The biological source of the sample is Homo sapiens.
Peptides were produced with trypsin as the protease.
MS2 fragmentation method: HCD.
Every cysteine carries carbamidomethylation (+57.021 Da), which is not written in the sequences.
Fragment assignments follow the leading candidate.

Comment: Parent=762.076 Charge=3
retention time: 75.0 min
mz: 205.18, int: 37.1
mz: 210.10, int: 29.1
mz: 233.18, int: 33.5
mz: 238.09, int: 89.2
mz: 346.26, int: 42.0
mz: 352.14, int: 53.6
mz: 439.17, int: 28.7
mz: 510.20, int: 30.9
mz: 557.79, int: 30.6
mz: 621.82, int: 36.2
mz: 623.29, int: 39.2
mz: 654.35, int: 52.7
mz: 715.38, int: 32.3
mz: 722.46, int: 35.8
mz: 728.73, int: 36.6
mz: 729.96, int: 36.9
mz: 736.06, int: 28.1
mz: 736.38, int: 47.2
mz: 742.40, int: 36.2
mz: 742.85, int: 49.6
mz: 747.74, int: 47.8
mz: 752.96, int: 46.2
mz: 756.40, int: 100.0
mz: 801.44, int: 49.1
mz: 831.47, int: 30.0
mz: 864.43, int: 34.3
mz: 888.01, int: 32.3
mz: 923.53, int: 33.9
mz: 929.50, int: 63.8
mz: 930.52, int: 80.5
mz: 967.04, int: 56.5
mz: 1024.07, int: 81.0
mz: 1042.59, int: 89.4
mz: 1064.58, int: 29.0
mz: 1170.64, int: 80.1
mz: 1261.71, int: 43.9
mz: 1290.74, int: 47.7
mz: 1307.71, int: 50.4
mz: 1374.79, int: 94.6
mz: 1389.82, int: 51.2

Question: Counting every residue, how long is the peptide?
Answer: Residue count: 20.

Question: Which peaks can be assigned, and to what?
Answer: y7 801.44; y8 929.50; y9 1042.59; y10 1170.64; y11 1307.71; y11++ 654.35; y14++ 831.47; y15++ 888.01; y16++ 923.53; y17++ 967.04; y18++ 1024.07; y19+++ 728.73; b2 238.09; b3 352.14; b4 439.17; b5 510.20; b6 623.29; b8 864.43; b10++ 557.79; b11++ 621.82; b13++ 742.40; a2 210.10; parent-NH3+++ 756.40

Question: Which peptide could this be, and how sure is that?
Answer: (+43.01)-GHNSALLQIHQLQAELEALR
Certainty: 99%